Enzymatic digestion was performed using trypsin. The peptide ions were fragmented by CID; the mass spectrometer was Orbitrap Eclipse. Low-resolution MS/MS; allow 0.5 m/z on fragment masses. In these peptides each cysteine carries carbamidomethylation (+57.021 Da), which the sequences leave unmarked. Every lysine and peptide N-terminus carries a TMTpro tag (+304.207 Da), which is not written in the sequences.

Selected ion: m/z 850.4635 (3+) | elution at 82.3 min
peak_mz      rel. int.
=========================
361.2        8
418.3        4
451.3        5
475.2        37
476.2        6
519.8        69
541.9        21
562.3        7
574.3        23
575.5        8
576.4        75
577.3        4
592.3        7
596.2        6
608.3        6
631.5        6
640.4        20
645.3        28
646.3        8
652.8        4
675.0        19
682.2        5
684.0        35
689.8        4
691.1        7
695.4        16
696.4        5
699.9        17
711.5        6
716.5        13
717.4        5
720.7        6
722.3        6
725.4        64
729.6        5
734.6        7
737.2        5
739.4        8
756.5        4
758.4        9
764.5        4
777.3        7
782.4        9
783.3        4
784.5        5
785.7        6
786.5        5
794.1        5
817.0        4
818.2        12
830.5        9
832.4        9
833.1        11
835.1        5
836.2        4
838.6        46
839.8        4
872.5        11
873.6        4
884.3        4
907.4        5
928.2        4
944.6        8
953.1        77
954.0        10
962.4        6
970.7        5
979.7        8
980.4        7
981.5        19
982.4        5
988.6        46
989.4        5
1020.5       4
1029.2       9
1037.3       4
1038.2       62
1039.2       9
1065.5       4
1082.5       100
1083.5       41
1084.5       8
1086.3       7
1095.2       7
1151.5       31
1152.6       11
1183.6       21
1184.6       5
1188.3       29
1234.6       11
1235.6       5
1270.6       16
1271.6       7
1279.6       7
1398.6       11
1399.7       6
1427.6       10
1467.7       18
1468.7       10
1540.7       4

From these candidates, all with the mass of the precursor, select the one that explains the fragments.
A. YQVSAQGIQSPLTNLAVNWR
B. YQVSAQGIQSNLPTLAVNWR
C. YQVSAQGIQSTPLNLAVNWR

Answer: C
The b and y ion matches total 23 for A, 21 for B and 25 for C.

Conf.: 0.99
Explained peaks: 361.2 y2 +WR; 475.2 y3 +N; 574.3 y4 +V; 645.3 y5 +A; 758.4 y6 +L; 872.5 y7 +N; 1082.5 y9 +PL; 541.9 y9^2; 1183.6 y10 +T; 592.3 y10^2; 1270.6 y11 +S; 1398.6 y12 +Q; 699.9 y12^2; 756.5 y13^2 +I; 928.2 y17^2; 596.2 b2 +YQ; 695.4 b3 +V; 782.4 b4 +S; 981.5 b6 +AQ; 519.8 b7^2 +G; 1151.5 b8 +I; 576.4 b8^2; 1279.6 b9 +Q; 640.4 b9^2; 684.0 b10^2 +S; 1467.7 b11 +T; 953.1 b15^2; 988.6 b16^2 +A; 1038.2 b17^2 +V; 1188.3 b19^2 +NW; 1065.5 y9-17; 1020.5 b7-18; 675.0 b10-18^2; 725.4 b11-18^2; 830.5 b13-18^2; 1029.2 b17-18^2; 476.2 y3 13C; 575.5 y4 13C; 646.3 y5 13C; 696.4 b3 13C; 783.3 b4 13C; 873.6 y7 13C; 982.4 b6 13C; 1083.5 y9 13C; 1152.6 b8 13C; 1184.6 y10 13C; 1271.6 y11 13C; 1399.7 y12 13C; 1468.7 b11 13C